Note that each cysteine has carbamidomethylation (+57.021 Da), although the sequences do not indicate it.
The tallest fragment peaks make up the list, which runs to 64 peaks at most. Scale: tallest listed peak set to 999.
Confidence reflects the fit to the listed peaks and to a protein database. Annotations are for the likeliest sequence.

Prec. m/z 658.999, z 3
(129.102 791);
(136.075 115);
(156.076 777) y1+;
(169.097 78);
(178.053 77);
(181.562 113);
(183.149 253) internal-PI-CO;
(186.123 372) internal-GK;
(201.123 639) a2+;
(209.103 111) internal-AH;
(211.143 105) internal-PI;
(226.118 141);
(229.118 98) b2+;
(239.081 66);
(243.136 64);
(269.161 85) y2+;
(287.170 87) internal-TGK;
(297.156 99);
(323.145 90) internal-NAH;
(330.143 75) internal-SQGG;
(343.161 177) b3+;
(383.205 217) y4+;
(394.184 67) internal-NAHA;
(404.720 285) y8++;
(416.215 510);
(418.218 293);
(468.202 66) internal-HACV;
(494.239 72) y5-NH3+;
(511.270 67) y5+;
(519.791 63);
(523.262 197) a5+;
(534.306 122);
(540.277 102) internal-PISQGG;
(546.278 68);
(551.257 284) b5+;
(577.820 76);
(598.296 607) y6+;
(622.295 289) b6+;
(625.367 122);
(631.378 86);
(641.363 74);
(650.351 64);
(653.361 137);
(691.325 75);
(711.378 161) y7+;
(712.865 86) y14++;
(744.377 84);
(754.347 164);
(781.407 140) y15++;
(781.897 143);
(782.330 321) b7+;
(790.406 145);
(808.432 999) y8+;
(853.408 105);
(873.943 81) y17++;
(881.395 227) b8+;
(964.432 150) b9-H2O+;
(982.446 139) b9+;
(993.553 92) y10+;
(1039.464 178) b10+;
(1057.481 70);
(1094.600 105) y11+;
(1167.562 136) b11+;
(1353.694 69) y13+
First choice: DINAHACVTGKPISQGGIH - 0.99
Formula: C83H135N27O27S | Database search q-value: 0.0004 | Observed mass: 1973.975 Da | Termini: one end was not made by the enzyme | Residues whose order the peaks leave open: D1-I2

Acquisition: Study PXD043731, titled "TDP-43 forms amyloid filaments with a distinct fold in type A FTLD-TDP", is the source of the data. Organism(s): Homo sapiens. The study determines cryo-EM structures of assembled TDP-43 filaments from prefrontal cortex of individuals with type A FTLD-TDP. Mass spectrometry of the sarkosyl-insoluble, pronase-treated filament fraction was used to identify post-translational modifications of assembled TDP-43. The two runs are STAGE-tip fractions of chymotryptic digests; there is no control group. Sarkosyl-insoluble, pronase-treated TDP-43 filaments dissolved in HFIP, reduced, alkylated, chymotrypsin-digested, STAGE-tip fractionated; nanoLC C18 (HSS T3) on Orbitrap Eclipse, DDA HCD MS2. The protein sample was treated with chymotrypsin for digestion. The fragmentation method was HCD, and the measurements were made on Orbitrap Eclipse.